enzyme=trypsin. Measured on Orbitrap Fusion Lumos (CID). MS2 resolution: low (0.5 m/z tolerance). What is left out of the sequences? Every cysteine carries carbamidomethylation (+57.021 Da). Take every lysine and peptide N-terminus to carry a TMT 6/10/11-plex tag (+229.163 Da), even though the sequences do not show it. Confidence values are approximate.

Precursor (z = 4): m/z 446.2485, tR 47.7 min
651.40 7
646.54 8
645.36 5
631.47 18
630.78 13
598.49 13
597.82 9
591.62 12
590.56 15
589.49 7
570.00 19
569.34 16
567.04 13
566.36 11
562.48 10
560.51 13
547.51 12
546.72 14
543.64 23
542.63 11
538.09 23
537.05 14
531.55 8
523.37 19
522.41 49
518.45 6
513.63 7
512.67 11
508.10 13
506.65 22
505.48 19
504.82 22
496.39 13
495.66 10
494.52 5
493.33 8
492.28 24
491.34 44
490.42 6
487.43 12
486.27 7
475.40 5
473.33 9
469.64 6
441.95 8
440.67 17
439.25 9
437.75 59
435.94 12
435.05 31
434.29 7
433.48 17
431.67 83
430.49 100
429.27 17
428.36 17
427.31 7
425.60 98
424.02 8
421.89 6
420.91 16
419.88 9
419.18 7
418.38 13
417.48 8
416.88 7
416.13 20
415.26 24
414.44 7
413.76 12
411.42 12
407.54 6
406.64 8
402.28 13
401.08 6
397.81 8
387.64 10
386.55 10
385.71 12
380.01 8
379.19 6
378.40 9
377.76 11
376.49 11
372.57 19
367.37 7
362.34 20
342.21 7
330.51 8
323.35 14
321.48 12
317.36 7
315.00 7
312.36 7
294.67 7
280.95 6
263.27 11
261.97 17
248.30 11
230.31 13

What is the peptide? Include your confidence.
M[Oxidation]NPGEKEPIHR 0.99

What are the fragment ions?
y2 312.36 | y4 522.41 | y5 651.40 | y9 2+ 646.54 | b2 491.34 | b4 645.36 | y3 or y9-H2O 3+ 425.60 | y4 iso1 523.37

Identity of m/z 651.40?
Peak m/z 651.40 -> y5: the last 5 residues (EPIHR), charge 1+.

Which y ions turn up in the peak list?
y2, y4, y5 and y9.

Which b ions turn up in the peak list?
b2 and b4.

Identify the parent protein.
Biorientation of chromosomes in cell division protein 1-like 1 (BOD1L1, Q8NFC6), residues 1216 to 1226.